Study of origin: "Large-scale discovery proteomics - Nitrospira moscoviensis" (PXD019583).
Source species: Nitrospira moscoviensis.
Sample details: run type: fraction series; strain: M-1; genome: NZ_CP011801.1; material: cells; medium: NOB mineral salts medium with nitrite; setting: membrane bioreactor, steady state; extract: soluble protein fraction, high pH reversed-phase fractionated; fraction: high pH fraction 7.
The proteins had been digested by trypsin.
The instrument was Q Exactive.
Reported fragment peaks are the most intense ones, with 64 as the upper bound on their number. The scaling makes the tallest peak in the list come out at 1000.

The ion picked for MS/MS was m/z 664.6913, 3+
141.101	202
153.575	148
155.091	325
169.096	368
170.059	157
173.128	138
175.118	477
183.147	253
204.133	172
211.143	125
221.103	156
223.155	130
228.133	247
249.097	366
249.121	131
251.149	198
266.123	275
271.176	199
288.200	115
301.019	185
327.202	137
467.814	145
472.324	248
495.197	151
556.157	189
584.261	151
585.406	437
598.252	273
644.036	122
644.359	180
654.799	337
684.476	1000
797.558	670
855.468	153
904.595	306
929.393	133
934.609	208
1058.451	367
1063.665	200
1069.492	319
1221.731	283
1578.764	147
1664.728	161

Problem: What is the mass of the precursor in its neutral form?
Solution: First m/z − 1.00728, then × 3: 1991.052 Da.

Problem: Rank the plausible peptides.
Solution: HQNDYLGTEHLVLAILR [99%]

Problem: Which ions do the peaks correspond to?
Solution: y1 (175.118) | y2 (288.200) | y4 (472.324) | y5 (585.406) | y6 (684.476) | y7 (797.558) | y8 (934.609) | y8^2 (467.814) | y9 (1063.665) | y11 (1221.731) | b2 (266.123) | b4 (495.197) | b8 (929.393) | b9 (1058.451) | b10^2 (598.252) | b11^2 (654.799) | y2-17 (271.176) | y15-17^2 (855.468) | b2-17 (249.097) | internal-HL-28 (223.155) | internal-HL (251.149)

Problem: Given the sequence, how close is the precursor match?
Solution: The calculated m/z comes out at 664.6936, for an error of -3.4 ppm.

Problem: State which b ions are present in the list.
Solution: b2, b4, b8, b9, b10 and b11.